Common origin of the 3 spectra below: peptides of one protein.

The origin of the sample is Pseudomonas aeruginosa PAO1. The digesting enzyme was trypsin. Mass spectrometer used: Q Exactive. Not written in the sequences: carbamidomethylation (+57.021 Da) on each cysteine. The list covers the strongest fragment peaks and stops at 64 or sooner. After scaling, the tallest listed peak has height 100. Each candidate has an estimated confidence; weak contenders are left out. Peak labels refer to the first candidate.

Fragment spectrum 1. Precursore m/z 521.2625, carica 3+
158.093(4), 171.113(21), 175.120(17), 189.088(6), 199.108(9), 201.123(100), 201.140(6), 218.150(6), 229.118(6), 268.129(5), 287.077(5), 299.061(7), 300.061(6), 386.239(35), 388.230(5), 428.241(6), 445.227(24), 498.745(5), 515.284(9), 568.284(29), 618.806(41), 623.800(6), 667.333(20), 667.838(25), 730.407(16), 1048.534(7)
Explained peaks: 218.15 [y2 +AK], 386.24 [y4 +PA], 515.28 [y5 +E], 730.41 [y7 +SK], 1048.53 [y11], 568.28 [y12++ +S], 618.81 [y13++ +T], 667.33 [y14++ +P], 445.23 [y14+++], 229.12 [b2 +DL], 201.12 [a2], 171.11 [internal PT-CO], 189.09 [internal TS], 199.11 [internal PT], 667.84 [y14++ isotope]
ID: DLPTSGSSSSKEPAAK
Certainty: almost certain, 99%

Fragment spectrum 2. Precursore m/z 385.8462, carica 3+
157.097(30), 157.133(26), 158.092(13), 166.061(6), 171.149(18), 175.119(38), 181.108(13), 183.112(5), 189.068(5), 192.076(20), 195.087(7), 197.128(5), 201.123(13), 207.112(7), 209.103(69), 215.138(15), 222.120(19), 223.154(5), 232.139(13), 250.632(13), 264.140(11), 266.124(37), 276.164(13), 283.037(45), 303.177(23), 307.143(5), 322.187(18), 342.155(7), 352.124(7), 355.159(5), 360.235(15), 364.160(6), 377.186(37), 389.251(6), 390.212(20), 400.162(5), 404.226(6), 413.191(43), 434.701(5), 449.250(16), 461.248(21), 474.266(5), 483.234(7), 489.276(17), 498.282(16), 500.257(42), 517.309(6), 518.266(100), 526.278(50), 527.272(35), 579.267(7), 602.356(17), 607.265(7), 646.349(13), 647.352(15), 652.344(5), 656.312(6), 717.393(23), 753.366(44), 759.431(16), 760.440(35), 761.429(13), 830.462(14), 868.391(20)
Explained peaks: 390.21 [y3 +GWK], 527.27 [y4 +H], 264.14 [y4++], 656.31 [y5 +E], 753.37 [y6 +P], 377.19 [y6++], 868.39 [y7 +D], 434.70 [y7++], 189.07 [b2 +MG]
ID: MGVDPEHGWK
Certainty: almost certain, 99%
Likely co-fragmented peptide: AHGFLIGGTAGR, charge 3, m/z 386.21; its peaks: 175.12 [y1], 209.10 [b2], 232.14 [y2], 266.12 [b3], 303.18 [y3], 404.23 [y4], 413.19 [b4], 461.25 [y5], 518.27 [y6], 526.28 [b5]

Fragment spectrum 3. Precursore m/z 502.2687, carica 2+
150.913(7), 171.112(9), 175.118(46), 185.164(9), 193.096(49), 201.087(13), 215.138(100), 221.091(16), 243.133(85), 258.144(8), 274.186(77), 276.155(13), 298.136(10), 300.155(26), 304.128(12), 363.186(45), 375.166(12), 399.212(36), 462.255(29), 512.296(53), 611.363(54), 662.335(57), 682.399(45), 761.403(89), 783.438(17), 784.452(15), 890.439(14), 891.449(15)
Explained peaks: 276.16 [y2 +EK], 363.19 [y3 +S], 462.26 [y4 +V], 662.34 [y6 +AE], 761.40 [y7 +V], 890.44 [y8 +E], 243.13 [b2 +LE], 258.14 [y2-H2O], 215.14 [a2], 171.11 [internal VA], 201.09 [internal AE], 300.16 [internal EVA], 891.45 [y8 isotope]
ID: LEVAEVSEK
Certainty: almost certain, 99%

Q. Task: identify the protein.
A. DNA topoisomerase 1 (topA, Q9HZJ5).

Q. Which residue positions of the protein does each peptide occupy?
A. DLPTSGSSSSKEPAAK (36-51), MGVDPEHGWK (76-85), LEVAEVSEK (580-588).

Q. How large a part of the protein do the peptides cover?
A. 35 of 868 amino acid residues (4%).